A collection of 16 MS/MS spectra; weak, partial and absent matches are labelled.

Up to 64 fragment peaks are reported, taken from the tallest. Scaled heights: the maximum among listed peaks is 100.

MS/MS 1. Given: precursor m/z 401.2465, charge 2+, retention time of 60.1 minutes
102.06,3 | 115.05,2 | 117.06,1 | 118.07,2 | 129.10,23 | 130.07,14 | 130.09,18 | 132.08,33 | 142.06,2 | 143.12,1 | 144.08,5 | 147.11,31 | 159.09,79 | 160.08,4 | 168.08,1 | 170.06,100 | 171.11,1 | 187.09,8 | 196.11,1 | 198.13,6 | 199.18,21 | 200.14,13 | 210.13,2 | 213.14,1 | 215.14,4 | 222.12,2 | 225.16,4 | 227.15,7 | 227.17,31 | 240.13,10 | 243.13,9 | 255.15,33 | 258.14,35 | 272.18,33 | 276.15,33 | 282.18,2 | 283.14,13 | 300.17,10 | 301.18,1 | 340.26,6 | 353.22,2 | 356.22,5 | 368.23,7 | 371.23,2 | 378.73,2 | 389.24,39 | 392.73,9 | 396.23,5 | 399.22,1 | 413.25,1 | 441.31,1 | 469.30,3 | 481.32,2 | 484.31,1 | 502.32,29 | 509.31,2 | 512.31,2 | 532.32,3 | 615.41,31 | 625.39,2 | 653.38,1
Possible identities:
1) LNAIIEK isolated at M+1 - very weak
Precursor neutral mass: 800.478 Da (M+1 peak)
Annotated peaks: 102.06 imm E, 129.10 y1-H2O+, 130.09 y1-NH3+, 147.11 y1+, 200.14 a2+, 210.13 b2-H2O+, 258.14 y2-H2O+, 276.15 y2+, 356.22 int IIE, 371.23 y3-H2O+, 389.24 y3+, 484.31 y4-H2O+, 502.32 y4+

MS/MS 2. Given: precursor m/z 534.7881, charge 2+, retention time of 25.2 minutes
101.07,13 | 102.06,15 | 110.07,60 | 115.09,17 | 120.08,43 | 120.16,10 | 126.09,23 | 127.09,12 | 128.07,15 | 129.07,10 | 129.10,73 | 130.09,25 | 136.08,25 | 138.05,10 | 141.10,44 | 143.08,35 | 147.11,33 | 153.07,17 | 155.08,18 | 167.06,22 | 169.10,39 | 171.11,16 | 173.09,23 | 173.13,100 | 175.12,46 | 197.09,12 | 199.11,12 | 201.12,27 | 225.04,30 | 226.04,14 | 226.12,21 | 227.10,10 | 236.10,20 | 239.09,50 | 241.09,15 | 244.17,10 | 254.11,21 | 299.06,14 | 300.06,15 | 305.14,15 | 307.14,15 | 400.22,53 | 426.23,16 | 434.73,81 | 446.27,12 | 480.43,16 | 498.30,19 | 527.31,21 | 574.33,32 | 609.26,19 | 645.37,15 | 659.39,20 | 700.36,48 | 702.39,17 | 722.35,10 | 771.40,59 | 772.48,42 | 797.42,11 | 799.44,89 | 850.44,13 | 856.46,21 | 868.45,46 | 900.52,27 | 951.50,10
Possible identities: unknown
Precursor neutral mass: 1067.562 Da

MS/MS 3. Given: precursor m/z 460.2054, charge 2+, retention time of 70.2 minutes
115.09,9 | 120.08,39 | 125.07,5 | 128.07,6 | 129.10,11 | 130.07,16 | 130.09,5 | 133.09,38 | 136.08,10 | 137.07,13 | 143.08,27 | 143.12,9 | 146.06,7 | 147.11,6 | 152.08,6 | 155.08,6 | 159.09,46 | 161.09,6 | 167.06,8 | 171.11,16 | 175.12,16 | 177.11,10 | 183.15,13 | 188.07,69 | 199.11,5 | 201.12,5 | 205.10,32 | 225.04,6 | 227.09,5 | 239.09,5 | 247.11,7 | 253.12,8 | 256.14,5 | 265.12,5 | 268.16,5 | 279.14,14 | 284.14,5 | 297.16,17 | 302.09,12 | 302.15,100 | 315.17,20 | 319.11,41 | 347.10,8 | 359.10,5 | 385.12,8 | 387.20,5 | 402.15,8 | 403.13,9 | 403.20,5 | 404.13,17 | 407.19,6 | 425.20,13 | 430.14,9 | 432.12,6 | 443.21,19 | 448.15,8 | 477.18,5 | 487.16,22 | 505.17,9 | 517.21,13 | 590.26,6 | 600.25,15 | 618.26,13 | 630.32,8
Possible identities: no confident match
Precursor neutral mass: 918.396 Da

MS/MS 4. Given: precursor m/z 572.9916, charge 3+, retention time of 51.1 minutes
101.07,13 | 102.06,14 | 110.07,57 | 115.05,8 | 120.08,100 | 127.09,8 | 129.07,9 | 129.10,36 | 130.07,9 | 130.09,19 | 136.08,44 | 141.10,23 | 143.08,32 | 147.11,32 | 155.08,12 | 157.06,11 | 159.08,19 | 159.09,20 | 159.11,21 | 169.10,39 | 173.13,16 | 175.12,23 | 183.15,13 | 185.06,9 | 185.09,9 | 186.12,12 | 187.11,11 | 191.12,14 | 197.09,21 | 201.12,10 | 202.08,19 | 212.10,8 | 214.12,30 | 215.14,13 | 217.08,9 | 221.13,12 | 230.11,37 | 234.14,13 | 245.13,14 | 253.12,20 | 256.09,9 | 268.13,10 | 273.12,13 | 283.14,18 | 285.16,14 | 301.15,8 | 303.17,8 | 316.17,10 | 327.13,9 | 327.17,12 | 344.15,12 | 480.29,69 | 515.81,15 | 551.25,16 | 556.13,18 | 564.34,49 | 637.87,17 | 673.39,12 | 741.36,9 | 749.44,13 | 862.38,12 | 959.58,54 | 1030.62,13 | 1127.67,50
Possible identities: unidentified
Precursor neutral mass: 1715.953 Da

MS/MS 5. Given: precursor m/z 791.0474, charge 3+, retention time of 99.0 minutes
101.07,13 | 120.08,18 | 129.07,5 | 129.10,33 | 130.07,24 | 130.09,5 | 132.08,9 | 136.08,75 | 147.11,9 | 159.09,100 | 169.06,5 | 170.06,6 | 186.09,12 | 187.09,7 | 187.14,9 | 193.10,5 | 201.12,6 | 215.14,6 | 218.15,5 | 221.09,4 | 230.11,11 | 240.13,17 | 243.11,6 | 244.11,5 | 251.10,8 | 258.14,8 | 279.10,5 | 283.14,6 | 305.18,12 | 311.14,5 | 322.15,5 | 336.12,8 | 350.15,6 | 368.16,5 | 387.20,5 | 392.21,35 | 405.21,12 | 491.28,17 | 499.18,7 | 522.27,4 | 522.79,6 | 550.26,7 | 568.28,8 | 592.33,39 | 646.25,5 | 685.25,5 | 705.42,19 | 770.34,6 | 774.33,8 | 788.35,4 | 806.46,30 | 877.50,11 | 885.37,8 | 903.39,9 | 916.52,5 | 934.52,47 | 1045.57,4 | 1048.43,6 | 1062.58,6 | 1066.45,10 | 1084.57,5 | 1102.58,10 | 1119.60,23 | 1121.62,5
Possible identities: none found
Precursor neutral mass: 2370.120 Da

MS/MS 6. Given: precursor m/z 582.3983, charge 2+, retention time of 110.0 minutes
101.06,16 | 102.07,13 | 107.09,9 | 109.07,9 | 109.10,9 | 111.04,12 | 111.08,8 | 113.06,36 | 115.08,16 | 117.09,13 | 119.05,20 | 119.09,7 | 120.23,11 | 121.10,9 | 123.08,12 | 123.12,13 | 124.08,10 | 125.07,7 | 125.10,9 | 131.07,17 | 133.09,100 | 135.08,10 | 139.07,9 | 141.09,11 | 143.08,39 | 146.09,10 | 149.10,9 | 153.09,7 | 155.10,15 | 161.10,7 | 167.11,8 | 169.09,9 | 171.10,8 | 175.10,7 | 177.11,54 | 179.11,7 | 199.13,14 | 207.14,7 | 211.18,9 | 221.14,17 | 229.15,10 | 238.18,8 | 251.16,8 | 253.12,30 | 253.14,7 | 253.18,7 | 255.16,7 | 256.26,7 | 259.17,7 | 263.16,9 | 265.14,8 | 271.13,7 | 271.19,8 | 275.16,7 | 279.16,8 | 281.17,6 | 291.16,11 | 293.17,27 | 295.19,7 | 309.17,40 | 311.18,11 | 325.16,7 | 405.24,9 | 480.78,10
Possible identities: no reliable match
Precursor neutral mass: 1162.782 Da

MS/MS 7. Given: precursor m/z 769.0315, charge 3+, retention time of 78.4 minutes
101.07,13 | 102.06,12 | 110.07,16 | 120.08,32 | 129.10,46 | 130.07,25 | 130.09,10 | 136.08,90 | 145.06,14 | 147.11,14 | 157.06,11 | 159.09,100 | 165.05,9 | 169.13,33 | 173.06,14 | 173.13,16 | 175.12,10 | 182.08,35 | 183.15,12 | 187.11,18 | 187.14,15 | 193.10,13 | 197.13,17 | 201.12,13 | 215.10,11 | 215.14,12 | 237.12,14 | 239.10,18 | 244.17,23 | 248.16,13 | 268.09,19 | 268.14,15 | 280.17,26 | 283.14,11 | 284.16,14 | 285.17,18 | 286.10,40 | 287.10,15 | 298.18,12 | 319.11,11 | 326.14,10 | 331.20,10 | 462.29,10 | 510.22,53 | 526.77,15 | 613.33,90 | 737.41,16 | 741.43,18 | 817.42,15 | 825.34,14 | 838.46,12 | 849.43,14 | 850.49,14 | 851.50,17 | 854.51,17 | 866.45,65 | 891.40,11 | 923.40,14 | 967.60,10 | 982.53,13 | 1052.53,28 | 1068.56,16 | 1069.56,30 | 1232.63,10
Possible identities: not identified
Precursor neutral mass: 2304.073 Da

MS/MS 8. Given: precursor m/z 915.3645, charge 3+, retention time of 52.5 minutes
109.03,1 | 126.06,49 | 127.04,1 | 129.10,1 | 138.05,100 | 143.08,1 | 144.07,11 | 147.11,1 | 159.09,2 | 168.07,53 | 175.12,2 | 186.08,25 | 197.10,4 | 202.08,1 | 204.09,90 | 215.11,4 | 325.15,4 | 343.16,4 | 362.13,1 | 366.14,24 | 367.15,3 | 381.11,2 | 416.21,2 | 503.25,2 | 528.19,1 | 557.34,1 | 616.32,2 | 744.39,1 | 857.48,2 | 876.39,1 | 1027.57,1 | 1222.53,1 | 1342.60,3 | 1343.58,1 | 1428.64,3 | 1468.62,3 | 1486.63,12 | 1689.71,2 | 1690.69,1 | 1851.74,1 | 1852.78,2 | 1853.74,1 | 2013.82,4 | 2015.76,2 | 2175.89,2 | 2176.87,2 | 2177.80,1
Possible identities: no reliable match
Precursor neutral mass: 2743.072 Da

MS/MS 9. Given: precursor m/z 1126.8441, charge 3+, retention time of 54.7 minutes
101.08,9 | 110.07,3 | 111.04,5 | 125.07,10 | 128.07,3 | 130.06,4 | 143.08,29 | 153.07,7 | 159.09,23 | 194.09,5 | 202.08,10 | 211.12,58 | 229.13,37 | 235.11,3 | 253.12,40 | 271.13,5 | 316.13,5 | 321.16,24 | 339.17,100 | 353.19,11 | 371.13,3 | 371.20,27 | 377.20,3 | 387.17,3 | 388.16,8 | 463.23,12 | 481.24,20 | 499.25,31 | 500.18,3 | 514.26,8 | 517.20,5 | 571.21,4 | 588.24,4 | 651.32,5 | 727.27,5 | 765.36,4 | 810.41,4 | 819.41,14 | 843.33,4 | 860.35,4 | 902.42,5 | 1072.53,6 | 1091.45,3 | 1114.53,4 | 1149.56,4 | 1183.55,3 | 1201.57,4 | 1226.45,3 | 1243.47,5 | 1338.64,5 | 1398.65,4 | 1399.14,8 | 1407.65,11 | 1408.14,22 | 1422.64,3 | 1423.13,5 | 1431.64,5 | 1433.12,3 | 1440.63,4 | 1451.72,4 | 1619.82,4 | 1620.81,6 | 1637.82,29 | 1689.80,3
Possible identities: unknown
Precursor neutral mass: 3377.510 Da

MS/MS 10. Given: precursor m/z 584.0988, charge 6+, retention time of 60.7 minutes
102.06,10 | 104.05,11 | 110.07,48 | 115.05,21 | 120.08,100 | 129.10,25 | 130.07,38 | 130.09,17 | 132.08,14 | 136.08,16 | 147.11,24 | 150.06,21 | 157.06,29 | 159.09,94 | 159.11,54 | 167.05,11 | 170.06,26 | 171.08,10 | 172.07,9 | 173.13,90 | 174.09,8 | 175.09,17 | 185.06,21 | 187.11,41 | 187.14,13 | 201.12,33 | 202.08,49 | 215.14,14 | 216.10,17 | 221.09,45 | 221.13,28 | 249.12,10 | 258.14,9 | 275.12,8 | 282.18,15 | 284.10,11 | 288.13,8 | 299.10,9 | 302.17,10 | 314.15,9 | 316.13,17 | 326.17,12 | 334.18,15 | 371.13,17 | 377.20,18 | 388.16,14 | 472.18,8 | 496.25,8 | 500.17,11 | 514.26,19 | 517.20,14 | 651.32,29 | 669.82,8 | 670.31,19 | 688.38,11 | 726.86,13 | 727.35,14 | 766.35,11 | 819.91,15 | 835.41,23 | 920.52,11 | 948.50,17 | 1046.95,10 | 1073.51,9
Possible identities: unknown
Precursor neutral mass: 3498.549 Da

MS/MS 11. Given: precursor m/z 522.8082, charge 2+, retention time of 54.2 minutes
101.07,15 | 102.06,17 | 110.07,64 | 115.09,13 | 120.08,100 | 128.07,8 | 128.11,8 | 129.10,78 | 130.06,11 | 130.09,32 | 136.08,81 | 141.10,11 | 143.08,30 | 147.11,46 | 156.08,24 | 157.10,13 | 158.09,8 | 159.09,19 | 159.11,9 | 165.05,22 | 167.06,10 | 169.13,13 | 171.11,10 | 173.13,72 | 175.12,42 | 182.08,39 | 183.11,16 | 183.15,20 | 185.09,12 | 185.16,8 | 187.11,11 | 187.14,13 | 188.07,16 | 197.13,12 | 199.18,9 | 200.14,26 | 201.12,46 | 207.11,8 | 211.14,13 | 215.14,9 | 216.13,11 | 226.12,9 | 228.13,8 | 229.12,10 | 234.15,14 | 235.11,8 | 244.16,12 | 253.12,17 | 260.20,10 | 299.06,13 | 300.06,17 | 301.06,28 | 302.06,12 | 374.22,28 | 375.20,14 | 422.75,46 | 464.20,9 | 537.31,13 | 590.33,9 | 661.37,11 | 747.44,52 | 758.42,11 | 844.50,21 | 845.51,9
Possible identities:
1) ISPPLYNLK - moderate
Precursor neutral mass: 1043.602 Da
Annotated peaks: 129.10 y1-H2O+, 130.09 y1-NH3+, 136.08 imm Y, 147.11 y1+, 173.13 a2+, 183.11 b2-H2O+, 201.12 b2+, 260.20 y2+, 374.22 y6++, 422.75 y7++, 537.31 y4+, 747.44 y6+, 844.50 y7+

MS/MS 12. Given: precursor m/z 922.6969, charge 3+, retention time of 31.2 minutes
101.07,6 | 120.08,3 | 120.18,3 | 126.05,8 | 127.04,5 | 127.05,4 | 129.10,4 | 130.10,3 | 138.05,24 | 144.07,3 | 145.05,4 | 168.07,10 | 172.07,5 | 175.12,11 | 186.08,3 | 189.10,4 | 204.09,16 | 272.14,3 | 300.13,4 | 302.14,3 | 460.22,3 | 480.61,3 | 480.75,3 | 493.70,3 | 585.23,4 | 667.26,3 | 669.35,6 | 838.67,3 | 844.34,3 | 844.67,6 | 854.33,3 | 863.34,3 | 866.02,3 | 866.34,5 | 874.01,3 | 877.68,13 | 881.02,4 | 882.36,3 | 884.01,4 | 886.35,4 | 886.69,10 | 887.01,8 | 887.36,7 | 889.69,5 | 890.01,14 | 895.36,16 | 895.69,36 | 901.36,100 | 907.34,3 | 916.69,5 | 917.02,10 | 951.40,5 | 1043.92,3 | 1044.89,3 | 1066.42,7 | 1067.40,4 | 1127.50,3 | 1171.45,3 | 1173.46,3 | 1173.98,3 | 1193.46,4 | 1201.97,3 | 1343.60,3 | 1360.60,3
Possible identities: no confident match
Precursor neutral mass: 2765.069 Da

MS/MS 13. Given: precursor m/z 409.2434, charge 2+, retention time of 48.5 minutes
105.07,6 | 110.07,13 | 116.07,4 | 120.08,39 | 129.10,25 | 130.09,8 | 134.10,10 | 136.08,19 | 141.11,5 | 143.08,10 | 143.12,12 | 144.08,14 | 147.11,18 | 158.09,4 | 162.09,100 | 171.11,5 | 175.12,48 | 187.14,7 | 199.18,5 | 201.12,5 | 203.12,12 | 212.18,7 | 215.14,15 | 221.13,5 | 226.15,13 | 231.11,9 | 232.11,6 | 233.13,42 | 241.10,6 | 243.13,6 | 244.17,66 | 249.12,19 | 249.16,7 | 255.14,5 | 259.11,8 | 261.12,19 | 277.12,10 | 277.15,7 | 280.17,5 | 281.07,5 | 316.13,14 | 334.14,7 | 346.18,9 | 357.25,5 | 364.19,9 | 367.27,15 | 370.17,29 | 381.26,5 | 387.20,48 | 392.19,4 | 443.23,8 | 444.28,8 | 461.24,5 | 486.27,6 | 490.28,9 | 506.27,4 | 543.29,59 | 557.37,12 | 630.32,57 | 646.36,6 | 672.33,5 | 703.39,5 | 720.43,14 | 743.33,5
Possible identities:
1) PYISLPK - strong
Cleavages seen: 6 of 6 | Precursor neutral mass: 816.472 Da
Annotated peaks: 129.10 y1-H2O+, 130.09 y1-NH3+, 136.08 imm Y, 147.11 y1+, 226.15 y2-H2O+, 233.13 a2+, 244.17 y2+, 261.12 b2+, 346.18 int YIS-H2O, 357.25 y3+, 364.19 int YIS, 443.23 b4-H2O+, 444.28 y4+, 461.24 b4+, 557.37 y5+, 720.43 y6+

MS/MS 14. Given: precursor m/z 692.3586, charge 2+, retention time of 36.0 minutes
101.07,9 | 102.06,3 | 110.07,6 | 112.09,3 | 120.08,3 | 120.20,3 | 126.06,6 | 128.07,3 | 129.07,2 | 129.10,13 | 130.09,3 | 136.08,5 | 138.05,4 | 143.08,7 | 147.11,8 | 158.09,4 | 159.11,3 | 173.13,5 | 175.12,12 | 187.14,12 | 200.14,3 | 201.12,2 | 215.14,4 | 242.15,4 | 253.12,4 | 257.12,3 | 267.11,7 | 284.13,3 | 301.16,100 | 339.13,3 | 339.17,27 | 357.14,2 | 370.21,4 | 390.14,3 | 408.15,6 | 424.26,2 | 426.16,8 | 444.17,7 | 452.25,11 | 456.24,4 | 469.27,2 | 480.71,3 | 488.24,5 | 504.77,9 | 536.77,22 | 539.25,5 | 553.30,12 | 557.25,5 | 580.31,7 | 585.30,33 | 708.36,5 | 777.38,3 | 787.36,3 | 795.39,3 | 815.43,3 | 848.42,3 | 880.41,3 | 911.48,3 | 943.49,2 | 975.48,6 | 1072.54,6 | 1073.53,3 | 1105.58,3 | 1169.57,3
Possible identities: no confident match
Precursor neutral mass: 1382.703 Da

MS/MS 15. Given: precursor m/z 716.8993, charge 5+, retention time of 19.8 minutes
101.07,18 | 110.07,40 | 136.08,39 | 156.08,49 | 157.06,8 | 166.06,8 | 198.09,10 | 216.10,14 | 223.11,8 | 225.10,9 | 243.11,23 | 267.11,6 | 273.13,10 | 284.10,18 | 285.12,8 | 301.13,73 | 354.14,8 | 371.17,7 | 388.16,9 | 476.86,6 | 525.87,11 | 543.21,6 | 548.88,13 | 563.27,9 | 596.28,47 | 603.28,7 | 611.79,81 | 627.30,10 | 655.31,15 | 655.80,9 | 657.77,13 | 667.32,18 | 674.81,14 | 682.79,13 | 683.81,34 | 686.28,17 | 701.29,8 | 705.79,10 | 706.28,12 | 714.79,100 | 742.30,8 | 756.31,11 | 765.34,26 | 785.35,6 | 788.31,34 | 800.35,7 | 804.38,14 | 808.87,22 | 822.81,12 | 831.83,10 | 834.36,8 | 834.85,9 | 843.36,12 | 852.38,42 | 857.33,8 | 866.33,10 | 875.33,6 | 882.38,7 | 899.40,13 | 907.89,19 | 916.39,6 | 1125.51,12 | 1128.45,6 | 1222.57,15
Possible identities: no peptide assigned
Precursor neutral mass: 3579.460 Da

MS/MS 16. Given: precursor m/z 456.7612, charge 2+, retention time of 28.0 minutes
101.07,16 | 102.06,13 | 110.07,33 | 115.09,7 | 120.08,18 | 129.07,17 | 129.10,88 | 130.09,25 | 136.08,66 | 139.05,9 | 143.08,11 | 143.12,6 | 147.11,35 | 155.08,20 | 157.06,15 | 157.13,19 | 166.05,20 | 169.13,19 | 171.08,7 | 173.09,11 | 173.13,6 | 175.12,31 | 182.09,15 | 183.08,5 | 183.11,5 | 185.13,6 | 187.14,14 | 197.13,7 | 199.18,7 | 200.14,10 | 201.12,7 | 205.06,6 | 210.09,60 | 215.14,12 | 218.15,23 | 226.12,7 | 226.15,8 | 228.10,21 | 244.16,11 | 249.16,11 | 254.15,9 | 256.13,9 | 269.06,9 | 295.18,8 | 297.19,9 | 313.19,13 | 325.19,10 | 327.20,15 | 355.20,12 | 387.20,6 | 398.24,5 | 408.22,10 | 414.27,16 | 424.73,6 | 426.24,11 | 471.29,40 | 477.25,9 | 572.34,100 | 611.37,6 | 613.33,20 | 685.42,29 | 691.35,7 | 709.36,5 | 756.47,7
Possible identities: no peptide assigned
Precursor neutral mass: 911.508 Da

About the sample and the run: The biological source of the sample is Drosophila melanogaster. The sample was digested using trypsin. The measurements used Q Exactive as the mass spectrometer and HCD for fragmentation.